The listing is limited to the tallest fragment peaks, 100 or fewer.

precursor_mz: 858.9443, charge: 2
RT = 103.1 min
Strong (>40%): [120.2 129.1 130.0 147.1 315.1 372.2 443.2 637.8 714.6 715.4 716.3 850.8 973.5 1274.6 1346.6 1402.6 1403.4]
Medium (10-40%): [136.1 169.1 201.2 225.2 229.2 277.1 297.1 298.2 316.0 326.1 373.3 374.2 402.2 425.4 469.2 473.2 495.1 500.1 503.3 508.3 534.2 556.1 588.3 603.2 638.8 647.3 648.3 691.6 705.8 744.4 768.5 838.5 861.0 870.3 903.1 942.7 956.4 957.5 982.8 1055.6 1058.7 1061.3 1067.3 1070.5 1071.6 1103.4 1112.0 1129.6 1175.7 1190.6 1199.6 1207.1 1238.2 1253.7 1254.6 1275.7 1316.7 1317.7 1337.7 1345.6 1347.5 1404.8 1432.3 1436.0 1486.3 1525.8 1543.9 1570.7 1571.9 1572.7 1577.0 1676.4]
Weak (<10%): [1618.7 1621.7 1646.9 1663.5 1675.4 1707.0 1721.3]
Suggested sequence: [Acetyl]-MDIARDVLNFGAGPAK (prob. 98%)
Monoisotopic mass: 1715.8665 Da
Mass error: +4.4 ppm
Share of listed intensity explained: 40%
Backbone bonds with an ion: 11 of 15
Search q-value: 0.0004
Fragment ions:
1402.6  b13
372.2  y4
129.1  y1-18
315.1  y3
1403.4  b13 iso1
147.1  y1
637.8  b11^2
1274.6  b11
443.2  y5
973.5  y10
120.2  immonium F
1345.6  b12
647.3  y7
1070.5  b9
500.1  y6
373.3  y4 iso1
744.4  b6
402.2  b3
201.2  y2-17
473.2  b4
298.2  y3-17
297.1  y3-18
1199.6  b10-18
956.4  b8
1275.7  b11 iso1
1525.8  y15-18
1571.9  b15 iso1
1543.9  y15
1570.7  b15

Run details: Sample: Xenopus laevis. The sample: material: egg extract; extract: biotinylated H3.3 N-terminal tail peptide pull-down, streptavidin beads. Digestion of the proteins employed trypsin. The fragmentation method was HCD, and the measurements were made on Orbitrap Fusion. Expect fragment mass errors of up to 0.5 m/z.